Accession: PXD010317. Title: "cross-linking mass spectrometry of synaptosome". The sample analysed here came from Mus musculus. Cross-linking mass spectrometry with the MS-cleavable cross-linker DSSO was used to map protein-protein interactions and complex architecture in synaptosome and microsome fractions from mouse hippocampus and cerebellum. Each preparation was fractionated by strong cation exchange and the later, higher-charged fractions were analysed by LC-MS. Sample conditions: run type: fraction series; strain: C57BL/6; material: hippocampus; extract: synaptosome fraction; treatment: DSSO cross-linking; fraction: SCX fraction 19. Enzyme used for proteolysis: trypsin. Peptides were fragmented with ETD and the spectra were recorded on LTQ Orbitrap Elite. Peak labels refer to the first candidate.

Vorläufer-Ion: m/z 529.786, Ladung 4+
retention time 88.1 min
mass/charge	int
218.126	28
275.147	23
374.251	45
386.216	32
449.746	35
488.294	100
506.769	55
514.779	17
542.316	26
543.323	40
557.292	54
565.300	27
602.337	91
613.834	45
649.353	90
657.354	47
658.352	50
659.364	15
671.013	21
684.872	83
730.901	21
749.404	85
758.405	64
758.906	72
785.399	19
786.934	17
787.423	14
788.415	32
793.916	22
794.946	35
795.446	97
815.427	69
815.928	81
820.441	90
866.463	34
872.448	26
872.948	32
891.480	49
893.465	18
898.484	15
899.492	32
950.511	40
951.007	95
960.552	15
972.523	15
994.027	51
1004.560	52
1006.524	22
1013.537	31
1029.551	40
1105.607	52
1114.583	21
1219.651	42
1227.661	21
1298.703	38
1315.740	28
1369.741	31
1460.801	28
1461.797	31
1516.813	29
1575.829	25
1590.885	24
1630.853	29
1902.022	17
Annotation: 218.126: z2+ +SK, 386.216: z4+ +AP, 542.316: z5+ +R, 785.399: z7+ +QD, 898.484: z8+ +L, 449.746: z8++, 506.769: z9++ +N, 557.292: z10++ +T, 613.834: z11++ +L, 649.353: z12++ +A, 684.872: z13++ +A, 758.405: z14++ +F, 815.427: z15++ +N, 872.448: z16++ +N, 374.251: c3+ +TVR, 488.294: c4+ +N, 602.337: c5+ +N, 749.404: c6+ +F, 820.441: c7+ +A, 891.480: c8+ +A, 1004.560: c9+ +L, 1105.607: c10+ +T, 1219.651: c11+ +N, 1460.801: c13+ +LQ, 730.901: c13++, 1575.829: c14+ +D, 788.415: c14++, 866.463: c15++ +R, 950.511: c17++ +AP, 994.027: c18++ +S, 543.323: z5+H+, 658.352: z6+H+, 899.492: z8+H+, 1013.537: z9+H+, 1114.583: z10+H+, 1227.661: z11+H+, 1298.703: z12+H+, 1369.741: z13+H+, 1516.813: z14+H+, 1630.853: z15+H+, 758.906: z14++ isotope, 815.928: z15++ isotope, 872.948: z16++ isotope, 1461.797: c13+ isotope
Hits: {"TVRNNFAALTNLQDRAPSK": 0.99}
Elemental formula: C90H150N30O29 | Matched intensity: 77% | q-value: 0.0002 | Protein's organism: Mus musculus | Neutral mass: 2115.115 Da | Order not fixed by the main ion series: T1-R3, A16-P17